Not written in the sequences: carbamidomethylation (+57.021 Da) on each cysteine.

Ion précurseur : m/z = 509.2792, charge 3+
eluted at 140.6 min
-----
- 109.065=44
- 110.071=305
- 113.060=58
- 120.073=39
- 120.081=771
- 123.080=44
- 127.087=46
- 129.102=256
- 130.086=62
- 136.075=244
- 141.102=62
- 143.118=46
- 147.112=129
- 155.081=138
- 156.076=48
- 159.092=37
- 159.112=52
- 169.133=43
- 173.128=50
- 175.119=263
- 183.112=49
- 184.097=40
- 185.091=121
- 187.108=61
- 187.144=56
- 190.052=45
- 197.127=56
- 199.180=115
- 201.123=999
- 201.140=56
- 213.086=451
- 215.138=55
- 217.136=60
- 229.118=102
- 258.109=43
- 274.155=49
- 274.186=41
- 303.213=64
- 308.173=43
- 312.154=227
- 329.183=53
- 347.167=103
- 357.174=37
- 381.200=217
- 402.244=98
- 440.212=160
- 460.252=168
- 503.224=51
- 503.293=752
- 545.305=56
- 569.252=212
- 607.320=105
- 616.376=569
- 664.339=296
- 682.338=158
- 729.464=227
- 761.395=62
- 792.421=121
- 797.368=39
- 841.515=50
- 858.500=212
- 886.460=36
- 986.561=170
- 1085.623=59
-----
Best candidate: DLPDVQELITQVR
Probability correct: 0.99
Not ruled out: -
Mods: none; Theoretical neutral mass: 1524.8148 Da; Precursor error: +0.7 ppm; Share of listed intensity explained: 46%; Measured neutral mass: 1524.816 Da
Peaks accounted for: 201.123 is a2; 503.293 is y4; 616.376 is y5; 175.119 is y1; 729.464 is y6; 312.154 is internal PDV; 569.252 is internal PDVQE; 858.500 is y7; 986.561 is y8; 440.212 is internal PDVQ; 682.338 is internal PDVQEL; 229.118 is b2; 402.244 is y3; 1085.623 is y9; 329.183 is internal TQV; 274.186 is y2; 797.368 is b7; 357.174 is internal VQE

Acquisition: Sample from Mus musculus. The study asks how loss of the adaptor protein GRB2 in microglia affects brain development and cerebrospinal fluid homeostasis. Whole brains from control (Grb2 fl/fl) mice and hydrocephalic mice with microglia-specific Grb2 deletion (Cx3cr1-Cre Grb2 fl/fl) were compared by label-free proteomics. Sample conditions: material: whole brain; genotype: wild type (Grb2 fl/fl control). The peptides come from proteins digested with trypsin. MS2 spectra: HCD, acquired on Q Exactive Plus.